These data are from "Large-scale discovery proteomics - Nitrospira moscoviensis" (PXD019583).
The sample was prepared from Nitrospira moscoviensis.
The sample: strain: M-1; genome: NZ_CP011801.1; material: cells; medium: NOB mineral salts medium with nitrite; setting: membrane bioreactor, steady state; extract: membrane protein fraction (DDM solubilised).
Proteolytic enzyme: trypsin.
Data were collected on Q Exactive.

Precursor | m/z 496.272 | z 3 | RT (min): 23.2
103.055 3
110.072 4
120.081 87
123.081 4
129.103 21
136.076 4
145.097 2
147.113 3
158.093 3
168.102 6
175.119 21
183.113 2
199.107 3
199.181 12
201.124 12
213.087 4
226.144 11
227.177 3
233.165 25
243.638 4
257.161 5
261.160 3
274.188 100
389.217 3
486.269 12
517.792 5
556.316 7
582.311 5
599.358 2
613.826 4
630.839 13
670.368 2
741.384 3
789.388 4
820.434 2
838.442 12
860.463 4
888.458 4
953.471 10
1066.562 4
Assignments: 175.12 = y1, 274.19 = y2, 389.22 = y3, 486.27 = y4, 243.64 = y4++, 599.36 = y5, 556.32 = y9++, 613.83 = y10++, 670.37 = y11++, 261.16 = b2, 789.39 = b6, 888.46 = b7, 158.09 = y1-NH3, 257.16 = y2-NH3, 233.17 = a2, 860.46 = a7, 213.09 = internal PD, 120.08 = imm. F
First choice: FLDQREVLPDVR
ID confidence: 99%
Could also be: none close
Molecular formula: C66H107N19O20
Share of listed intensity explained: 67%
Backbone bonds with an ion: 9 of 11
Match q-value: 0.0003
Protein match: Small ribosomal subunit protein uS7 (rpsG, A0A0K2G9L3)
Precursor neutral mass: 1485.794 Da